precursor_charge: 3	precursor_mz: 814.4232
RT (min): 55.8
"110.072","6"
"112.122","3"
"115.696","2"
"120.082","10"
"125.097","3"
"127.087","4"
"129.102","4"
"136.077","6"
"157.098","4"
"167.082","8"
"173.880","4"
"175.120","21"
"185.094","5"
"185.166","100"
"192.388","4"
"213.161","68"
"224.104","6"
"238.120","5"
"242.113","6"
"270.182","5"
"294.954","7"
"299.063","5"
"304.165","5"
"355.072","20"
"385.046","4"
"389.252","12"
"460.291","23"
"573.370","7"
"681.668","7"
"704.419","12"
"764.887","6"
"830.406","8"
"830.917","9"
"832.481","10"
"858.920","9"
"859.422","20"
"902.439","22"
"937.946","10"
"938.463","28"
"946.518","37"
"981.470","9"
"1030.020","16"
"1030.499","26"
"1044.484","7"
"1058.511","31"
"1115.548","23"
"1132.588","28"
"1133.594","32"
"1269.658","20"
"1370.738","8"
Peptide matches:
1. VIIGPSASGMGTTHWNQMLATLR (confidence 0.99)
Mods: none | Calculated monoisotopic mass: 2440.2355 Da | Bonds covered: 17 of 22 | From protein: Synaptotagmin-12 (SYT12, Q8IV01) | Residues: 387-409 | Species: Homo sapiens | Residues the ladder does not order: V1-I2, G4-P5, G11-T13, T21-L22
Peak identities:
* 110.072 = Imm-H
* 157.098 = PS-CO internal
* 167.082 = PS-H2O internal
* 175.120 = y1
* 185.094 = PS internal
* 185.166 = a2
* 213.161 = b2
* 224.104 = GPS-H2O internal
* 242.113 = GPS internal
* 389.252 = y3
* 460.291 = y4
* 573.370 = y5
* 704.419 = y6
* 764.887 = y13^2
* 830.406 = y14^2
* 832.481 = y7
* 858.920 = y15^2
* 902.439 = y16^2
* 937.946 = y17^2
* 946.518 = y8
* 981.470 = y18^2
* 1058.511 = y20^2
* 1115.548 = y9-NH3
* 1132.588 = y9
* 1133.594 = y9 iso1
* 1269.658 = y10

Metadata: Biological source: Homo sapiens. Fragmented by HCD.